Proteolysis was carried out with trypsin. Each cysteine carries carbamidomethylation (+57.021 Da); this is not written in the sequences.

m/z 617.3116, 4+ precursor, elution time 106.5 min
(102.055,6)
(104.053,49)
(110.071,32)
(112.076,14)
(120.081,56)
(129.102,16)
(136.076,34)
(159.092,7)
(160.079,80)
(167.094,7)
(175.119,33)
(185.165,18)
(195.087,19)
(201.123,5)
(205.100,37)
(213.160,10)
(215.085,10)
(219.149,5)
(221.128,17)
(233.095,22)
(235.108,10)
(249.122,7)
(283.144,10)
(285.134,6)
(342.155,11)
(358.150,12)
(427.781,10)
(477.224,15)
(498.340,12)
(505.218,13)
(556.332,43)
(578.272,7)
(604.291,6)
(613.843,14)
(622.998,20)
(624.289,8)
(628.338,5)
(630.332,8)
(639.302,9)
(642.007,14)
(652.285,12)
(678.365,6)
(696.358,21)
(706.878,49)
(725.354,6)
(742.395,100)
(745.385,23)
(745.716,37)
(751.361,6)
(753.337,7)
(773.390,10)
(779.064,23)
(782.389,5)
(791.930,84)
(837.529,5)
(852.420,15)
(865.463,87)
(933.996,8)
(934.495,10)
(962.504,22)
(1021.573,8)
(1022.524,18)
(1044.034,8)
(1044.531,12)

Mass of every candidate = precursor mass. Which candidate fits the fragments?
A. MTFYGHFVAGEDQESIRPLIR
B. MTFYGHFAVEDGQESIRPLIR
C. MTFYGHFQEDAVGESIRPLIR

Select A (MTFYGHFVAGEDQESIRPLIR).

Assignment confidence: high, 99%
Annotated peaks: 742.395 y13++; 865.463 y15++; 791.930 y14++; 120.081 Imm-F; 706.878 y12++; 104.053 Imm-M; 556.332 y9++; 745.716 y19+++ iso1; 205.100 a2; 136.076 Imm-Y; 175.119 y1; 110.071 Imm-H; 745.385 y19+++; 779.064 y20+++; 233.095 b2; 962.504 y17++; 696.358 y18+++; 622.998 y16+++; 195.087 internal GH; 221.128 internal TF-CO; 613.843 y10++; 642.007 y17+++; 505.218 internal FYGH; 358.150 internal YGH; 498.340 y4; 1044.531 y18++ iso1; 342.155 internal GHF; 427.781 y7++; 934.495 y16++ iso1; 215.085 b2-H2O; 1044.034 y18++; 933.996 y16++; 167.094 internal GH-CO; 249.122 internal TF; 285.134 internal HF; 102.055 Imm-E; 678.365 y11++; 201.123 internal SI; 837.529 y7-NH3